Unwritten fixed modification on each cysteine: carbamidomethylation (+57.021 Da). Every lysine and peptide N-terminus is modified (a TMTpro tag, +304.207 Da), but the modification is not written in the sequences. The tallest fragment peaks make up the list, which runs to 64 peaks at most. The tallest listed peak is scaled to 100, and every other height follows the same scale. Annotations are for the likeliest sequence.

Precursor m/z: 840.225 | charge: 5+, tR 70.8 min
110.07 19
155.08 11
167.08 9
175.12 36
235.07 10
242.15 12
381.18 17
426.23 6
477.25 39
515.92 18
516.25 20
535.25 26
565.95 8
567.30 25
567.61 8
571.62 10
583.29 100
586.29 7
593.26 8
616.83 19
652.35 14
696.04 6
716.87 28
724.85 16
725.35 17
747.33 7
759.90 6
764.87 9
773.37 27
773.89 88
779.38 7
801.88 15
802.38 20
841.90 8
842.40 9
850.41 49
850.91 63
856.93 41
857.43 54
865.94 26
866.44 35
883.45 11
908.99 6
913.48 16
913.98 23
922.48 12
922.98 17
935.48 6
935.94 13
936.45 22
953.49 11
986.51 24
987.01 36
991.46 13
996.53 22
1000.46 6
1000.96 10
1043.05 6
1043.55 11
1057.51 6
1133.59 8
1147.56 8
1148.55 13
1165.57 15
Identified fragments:
y1 +R 175.12
y5 586.29
y9 953.49
y9^2 477.25
y11 +PD 1165.57
y11^2 583.29
y14^2 +PAD 724.85
y15^2 +P 773.37
y15^3 515.92
y16^2 +G 801.88
y17^2 +P 850.41
y19^2 +GN 935.94
y20^2 +E 1000.46
b6 883.45
b7 +I 996.53
b8 +H 1133.59
b8^2 567.30
b9^2 +V 616.83
b10^2 +A 652.35
b11^2 +E 716.87
b12^2 +N 773.89
b14^2 +PS 865.94
b15^2 +I 922.48
b16^2 +Q 986.51
b17^2 +L 1043.05
y9-H2O 935.48
y11-H2O 1147.56
y11-NH3 1148.55
y15-NH3^2 764.87
y17-NH3^2 841.90
y20-H2O^2 991.46
b14-H2O^2 856.93
b15-H2O^2 913.48
internal PG 155.08
internal IQ 242.15
internal PPAD 381.18
internal PSIQ 426.23
internal PGPPAD 535.25
internal PPADPD 593.26
immonium H 110.07
y15^3 13C 516.25
y14^2 13C 725.35
y16^2 13C 802.38
y17-NH3^2 13C 842.40
y17^2 13C 850.91
b14-H2O^2 13C 857.43
b14^2 13C 866.44
b15-H2O^2 13C 913.98
b15^2 13C 922.98
y19^2 13C 936.45
b16^2 13C 987.01
y20^2 13C 1000.96
b17^2 13C 1043.55
Best candidate: SEGTFGIHVAENPSIQLLEGNPGPPADPDGGPRPQADR (secure, 99%)
Mods: only the fixed ones
Chemical formula: C175[13C]7H283N51[15N]2O61
Calculated monoisotopic mass: 4196.0848 Da
Intensity explained: 93%
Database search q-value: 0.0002
Neutral mass: 4196.089 Da
Order taken from the database: S1-G6, P13-S14, G20-N21, P25-D27, P28-D29, G30-R33, P34-D37

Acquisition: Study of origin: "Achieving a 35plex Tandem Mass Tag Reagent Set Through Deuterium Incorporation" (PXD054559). Source organism: Homo sapiens. Recorded for this sample: material: cells. The enzyme used for digestion was trypsin. Fragmentation mode: HCD.